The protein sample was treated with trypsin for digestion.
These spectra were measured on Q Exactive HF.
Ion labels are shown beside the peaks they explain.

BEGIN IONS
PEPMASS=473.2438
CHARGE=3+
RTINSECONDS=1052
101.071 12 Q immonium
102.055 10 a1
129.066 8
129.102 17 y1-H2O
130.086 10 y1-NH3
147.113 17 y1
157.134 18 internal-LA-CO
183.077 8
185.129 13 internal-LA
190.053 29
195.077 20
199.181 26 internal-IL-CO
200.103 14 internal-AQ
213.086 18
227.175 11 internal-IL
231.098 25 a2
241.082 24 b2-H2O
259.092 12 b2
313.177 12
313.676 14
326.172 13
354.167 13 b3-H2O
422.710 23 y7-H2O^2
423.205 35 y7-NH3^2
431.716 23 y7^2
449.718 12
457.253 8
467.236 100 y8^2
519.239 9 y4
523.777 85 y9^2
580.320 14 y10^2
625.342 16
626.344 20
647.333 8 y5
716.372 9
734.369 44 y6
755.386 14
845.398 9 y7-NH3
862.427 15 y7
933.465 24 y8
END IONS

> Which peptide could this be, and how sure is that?
EEILAQSKENEK - firm, 99%

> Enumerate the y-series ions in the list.
y1, y4, y5, y6, y7, y8, y9 and y10.

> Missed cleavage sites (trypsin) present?
The enzyme failed to cut after K8, giving a count of 1.

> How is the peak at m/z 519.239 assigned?
The signal at m/z 519.239 is annotated y4: the last 4 residues (ENEK), charge 1+.